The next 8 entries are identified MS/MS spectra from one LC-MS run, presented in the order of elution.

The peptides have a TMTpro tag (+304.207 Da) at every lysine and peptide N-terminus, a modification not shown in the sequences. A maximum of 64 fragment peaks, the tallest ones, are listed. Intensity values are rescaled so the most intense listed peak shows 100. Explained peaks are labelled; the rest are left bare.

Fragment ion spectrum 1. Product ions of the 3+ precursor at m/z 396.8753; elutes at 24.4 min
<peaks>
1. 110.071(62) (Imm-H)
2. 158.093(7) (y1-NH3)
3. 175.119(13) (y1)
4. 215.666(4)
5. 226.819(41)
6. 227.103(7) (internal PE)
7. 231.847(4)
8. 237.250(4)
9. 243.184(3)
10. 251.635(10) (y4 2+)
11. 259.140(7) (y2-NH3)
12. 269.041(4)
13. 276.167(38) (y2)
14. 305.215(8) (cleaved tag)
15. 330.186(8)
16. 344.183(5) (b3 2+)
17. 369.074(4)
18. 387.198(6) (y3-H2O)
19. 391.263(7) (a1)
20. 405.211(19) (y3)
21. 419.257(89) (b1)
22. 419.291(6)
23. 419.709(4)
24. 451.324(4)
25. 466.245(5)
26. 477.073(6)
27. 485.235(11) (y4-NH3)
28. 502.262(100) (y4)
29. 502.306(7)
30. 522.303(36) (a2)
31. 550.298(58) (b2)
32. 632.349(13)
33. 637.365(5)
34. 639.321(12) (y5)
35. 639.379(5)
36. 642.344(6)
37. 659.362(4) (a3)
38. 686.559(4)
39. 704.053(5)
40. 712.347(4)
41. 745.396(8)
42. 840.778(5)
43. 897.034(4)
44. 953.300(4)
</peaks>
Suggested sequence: NMHPETR
Assignment confidence: 99%
Other candidates: none found
PTMs: only the fixed ones
Calculated monoisotopic mass: 1187.6042 Da
Matched intensity: 75%
Bonds covered: 6 of 6
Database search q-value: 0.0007
Measured neutral mass: 1187.604 Da

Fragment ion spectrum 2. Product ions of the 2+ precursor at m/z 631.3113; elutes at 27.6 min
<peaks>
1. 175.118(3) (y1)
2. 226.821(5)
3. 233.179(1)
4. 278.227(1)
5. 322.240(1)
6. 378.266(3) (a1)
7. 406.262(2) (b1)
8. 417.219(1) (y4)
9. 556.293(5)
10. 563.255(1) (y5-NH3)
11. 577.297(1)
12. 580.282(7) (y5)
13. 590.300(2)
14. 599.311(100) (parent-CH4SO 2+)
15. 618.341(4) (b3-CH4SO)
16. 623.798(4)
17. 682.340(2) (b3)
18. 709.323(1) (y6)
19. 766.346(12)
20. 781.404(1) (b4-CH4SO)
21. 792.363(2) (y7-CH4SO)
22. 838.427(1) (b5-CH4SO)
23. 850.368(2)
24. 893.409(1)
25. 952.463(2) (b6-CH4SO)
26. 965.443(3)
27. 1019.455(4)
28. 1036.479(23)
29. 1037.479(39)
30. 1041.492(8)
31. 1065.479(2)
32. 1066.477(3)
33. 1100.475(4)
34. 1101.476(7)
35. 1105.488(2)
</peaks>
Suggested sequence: TM[Oxidation]EYGNAR
Assignment confidence: 90%
Other candidates: none found
PTMs: oxidation on M2
Calculated monoisotopic mass: 1260.6093 Da
Matched intensity: 50%
Bonds covered: 5 of 7
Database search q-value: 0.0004
Measured neutral mass: 1260.608 Da

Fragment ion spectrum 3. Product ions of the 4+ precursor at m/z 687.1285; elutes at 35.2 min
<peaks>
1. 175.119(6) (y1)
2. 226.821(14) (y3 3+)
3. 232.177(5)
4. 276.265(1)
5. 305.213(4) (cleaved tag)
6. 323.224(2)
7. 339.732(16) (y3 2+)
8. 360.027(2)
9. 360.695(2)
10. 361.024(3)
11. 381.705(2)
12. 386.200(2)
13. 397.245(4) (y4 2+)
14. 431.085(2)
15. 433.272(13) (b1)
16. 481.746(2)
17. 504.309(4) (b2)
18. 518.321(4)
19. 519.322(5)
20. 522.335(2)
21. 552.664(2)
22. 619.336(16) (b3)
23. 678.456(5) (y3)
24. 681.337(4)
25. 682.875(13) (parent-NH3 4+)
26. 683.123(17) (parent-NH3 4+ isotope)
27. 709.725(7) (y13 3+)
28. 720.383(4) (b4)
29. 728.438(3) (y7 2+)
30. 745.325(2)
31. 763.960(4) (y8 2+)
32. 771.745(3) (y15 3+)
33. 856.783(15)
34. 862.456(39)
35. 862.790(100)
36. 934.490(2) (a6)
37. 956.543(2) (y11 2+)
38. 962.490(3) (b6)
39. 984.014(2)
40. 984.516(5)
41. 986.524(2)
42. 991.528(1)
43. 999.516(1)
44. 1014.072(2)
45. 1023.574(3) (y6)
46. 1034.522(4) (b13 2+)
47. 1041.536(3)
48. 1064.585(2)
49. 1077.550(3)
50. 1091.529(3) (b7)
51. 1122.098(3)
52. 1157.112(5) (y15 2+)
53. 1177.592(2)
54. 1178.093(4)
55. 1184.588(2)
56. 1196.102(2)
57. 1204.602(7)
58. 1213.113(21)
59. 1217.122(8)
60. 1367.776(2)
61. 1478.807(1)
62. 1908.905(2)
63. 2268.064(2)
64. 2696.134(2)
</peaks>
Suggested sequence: QADTNQEQAKTEDAKR
Assignment confidence: 99%
Other candidates: none found
PTMs: only the fixed ones
Calculated monoisotopic mass: 2744.4875 Da
Matched intensity: 36%
Bonds covered: 13 of 15
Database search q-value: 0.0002
Measured neutral mass: 2744.485 Da

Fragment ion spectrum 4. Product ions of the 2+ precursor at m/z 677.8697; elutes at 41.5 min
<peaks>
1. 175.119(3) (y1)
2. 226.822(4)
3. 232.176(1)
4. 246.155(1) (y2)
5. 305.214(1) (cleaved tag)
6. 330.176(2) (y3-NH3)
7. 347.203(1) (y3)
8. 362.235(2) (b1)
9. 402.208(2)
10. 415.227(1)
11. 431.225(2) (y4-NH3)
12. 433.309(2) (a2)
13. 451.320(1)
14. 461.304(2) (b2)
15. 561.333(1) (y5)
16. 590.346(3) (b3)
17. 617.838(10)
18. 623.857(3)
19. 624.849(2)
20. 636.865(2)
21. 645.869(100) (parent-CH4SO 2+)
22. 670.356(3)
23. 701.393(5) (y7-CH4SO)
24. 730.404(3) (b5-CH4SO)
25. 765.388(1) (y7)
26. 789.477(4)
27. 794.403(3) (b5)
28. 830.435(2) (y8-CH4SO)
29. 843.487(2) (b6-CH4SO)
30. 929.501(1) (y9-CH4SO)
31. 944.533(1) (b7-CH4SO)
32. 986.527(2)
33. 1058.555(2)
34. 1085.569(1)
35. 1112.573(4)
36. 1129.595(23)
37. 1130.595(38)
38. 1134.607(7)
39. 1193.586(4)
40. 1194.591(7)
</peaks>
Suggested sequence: GVEGM[Oxidation]ITTAR
Assignment confidence: 90%
Other candidates: none found
PTMs: oxidation on M5
Calculated monoisotopic mass: 1353.7247 Da
Matched intensity: 53%
Bonds covered: 7 of 9
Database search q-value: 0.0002
Measured neutral mass: 1353.725 Da

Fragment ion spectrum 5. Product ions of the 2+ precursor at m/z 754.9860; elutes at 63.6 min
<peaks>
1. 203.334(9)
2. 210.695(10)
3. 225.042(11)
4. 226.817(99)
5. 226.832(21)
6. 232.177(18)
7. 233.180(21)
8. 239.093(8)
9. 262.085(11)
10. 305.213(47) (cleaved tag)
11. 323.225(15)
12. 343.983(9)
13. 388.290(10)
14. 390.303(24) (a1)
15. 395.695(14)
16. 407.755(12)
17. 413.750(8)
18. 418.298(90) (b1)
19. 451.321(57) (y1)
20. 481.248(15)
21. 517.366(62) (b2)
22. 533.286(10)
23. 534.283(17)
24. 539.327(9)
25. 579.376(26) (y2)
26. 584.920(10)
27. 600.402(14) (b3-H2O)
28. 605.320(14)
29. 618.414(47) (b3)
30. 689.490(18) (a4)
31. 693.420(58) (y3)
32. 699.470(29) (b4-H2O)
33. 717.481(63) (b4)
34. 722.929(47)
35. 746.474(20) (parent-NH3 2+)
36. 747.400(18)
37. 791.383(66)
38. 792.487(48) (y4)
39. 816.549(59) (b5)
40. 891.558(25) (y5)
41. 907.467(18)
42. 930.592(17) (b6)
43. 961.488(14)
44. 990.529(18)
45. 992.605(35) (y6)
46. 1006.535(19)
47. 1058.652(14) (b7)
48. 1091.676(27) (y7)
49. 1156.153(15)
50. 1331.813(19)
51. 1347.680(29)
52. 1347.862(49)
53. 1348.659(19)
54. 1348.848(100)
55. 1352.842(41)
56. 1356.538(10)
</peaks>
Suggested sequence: LVTVVNQK
Assignment confidence: 99%
Other candidates: none found
PTMs: only the fixed ones
Calculated monoisotopic mass: 1507.9583 Da
Matched intensity: 48%
Bonds covered: 7 of 7
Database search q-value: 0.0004
Measured neutral mass: 1507.957 Da

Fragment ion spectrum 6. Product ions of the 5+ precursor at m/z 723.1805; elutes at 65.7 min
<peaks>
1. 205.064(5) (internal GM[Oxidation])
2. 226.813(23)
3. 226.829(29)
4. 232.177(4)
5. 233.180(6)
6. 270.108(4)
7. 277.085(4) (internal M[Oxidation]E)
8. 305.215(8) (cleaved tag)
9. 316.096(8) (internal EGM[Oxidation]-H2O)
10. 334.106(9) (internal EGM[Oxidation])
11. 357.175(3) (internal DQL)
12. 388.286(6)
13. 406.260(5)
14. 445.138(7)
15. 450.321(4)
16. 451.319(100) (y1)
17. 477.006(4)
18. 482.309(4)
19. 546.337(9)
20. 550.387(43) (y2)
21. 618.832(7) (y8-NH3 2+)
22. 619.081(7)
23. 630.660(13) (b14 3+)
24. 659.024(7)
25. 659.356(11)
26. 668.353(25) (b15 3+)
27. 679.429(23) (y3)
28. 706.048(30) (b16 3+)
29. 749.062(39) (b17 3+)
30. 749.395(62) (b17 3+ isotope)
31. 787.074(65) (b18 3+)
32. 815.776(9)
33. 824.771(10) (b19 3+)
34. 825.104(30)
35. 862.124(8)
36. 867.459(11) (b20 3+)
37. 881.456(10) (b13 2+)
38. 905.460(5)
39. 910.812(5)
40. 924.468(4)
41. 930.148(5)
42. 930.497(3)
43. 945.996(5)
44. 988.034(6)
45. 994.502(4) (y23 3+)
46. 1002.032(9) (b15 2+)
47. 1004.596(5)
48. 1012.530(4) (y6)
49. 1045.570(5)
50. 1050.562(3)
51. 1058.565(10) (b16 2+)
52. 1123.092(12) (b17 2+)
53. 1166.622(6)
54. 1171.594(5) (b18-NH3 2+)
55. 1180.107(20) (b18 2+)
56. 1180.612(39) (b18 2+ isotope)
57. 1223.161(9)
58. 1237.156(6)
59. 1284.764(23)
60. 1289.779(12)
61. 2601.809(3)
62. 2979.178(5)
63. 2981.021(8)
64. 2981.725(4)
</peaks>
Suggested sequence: RAVIESENSAERDQLLENLQEGM[Oxidation]EVK
Assignment confidence: 90%
Other candidates: none found
PTMs: oxidation on M23
Calculated monoisotopic mass: 3610.8758 Da
Matched intensity: 66%
Bonds covered: 12 of 25
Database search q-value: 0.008
Measured neutral mass: 3610.866 Da

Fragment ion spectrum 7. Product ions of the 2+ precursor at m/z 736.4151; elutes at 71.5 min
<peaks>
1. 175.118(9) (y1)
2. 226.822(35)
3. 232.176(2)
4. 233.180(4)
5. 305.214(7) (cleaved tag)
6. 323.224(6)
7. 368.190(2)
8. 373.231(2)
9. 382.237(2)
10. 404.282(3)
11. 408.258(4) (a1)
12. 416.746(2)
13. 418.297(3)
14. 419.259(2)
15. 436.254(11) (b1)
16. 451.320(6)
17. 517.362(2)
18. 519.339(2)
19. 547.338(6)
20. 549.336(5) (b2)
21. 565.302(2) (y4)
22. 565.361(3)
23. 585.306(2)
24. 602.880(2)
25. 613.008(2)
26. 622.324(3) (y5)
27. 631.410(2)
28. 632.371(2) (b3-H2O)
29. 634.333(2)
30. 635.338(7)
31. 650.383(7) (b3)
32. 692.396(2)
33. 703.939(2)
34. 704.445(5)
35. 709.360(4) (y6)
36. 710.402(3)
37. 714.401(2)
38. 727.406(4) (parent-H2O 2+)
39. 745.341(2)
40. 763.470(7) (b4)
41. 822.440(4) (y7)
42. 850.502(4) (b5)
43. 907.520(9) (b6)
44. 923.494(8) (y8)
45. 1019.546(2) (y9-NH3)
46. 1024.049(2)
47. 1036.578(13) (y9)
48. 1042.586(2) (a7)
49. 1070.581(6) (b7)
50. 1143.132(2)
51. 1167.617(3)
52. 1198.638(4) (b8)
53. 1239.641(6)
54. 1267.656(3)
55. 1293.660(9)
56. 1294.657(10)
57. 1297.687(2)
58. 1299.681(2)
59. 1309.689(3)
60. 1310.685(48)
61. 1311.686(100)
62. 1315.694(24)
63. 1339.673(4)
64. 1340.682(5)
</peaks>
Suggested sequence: MLTLSGYQVR
Assignment confidence: 99%
Other candidates: none found
PTMs: only the fixed ones
Calculated monoisotopic mass: 1470.8189 Da
Matched intensity: 26%
Bonds covered: 9 of 9
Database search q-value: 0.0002
Measured neutral mass: 1470.816 Da

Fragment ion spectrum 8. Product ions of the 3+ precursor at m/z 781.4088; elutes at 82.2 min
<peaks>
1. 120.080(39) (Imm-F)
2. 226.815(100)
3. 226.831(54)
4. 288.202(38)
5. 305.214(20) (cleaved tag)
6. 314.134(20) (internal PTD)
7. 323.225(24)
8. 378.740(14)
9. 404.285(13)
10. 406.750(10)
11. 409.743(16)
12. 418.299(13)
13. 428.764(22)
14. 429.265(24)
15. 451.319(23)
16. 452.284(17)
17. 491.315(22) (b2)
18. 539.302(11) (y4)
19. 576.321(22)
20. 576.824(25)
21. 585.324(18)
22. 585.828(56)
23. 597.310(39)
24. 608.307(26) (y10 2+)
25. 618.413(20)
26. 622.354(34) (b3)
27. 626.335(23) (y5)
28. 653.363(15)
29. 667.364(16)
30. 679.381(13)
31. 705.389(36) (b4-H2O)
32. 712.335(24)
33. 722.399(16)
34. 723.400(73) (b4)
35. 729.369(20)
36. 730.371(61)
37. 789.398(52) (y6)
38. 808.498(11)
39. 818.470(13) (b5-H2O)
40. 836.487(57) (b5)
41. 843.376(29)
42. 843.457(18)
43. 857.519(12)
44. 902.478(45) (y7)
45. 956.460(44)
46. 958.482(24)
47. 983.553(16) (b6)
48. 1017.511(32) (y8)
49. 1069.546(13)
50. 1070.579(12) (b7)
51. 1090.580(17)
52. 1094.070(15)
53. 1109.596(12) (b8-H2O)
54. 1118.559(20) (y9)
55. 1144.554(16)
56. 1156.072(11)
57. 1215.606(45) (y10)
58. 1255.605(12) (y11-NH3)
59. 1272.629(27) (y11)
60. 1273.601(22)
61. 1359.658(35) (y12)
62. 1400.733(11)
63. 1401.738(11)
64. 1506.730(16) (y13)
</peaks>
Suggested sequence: SVMTLFSGPTDIYSHQVR
Assignment confidence: 99%
Other candidates: none found
PTMs: only the fixed ones
Calculated monoisotopic mass: 2341.2061 Da
Matched intensity: 42%
Bonds covered: 13 of 17
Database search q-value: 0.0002
Measured neutral mass: 2341.205 Da
Probably co-isolated: FYDIDEGEILMDGHDLR (3+), giving y2 288.202, y5 597.310, y6 712.335, b3 730.371, y7 843.376, b4 843.457, y8 956.460, b5 958.482, y9 1069.546

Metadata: Peptides were produced with trypsin as the protease. Acquisition instrument: Orbitrap Fusion Lumos.